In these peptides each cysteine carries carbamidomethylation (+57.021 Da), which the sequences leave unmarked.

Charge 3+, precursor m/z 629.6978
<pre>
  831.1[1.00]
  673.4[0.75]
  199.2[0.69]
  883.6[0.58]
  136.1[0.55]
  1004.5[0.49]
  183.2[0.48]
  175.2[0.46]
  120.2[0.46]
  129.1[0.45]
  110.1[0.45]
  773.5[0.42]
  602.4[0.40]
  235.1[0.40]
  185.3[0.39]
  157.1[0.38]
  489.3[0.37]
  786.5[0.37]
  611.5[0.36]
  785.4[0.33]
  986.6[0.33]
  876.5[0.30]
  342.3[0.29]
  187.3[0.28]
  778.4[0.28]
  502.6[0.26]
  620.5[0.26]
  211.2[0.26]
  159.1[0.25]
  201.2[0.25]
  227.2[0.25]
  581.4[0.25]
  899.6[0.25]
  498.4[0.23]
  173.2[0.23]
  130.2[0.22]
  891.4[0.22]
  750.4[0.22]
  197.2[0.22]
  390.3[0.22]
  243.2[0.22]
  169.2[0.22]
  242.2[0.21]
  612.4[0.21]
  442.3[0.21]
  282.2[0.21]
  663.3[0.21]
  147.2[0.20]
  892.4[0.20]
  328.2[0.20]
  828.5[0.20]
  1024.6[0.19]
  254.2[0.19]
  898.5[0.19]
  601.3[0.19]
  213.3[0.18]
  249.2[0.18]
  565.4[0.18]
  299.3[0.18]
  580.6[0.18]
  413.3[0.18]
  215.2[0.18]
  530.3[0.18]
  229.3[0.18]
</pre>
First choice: (+42.01)-ALDIRPPAQPLALVSGAR (confidence 80%)
Precursor neutral mass: 1886.072 Da
Explained peaks: {"y16^2": 831.1, "y7": 673.4, "a2": 199.2, "y9": 883.6, "b9": 1004.5, "y1": 175.2, "y15^2": 773.5, "y6": 602.4, "y1-18": 157.1, "y5": 489.3, "y8": 786.5, "b5": 611.5, "b8": 876.5, "b3": 342.3, "b2": 227.2, "y12-18^2": 581.4, "y4": 390.3, "y9^2": 442.3}

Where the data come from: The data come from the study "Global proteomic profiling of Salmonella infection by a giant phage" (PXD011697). The biological material was derived from Salmonella phage SPN3US. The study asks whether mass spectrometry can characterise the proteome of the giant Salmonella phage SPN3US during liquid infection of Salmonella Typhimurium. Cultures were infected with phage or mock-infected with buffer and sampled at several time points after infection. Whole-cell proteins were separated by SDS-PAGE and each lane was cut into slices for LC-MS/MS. The sample: material: cells; medium: M9CA medium with glucose. The protease here was trypsin. Which instrument? Orbitrap Fusion Lumos. Fragment tolerance: 0.5 m/z.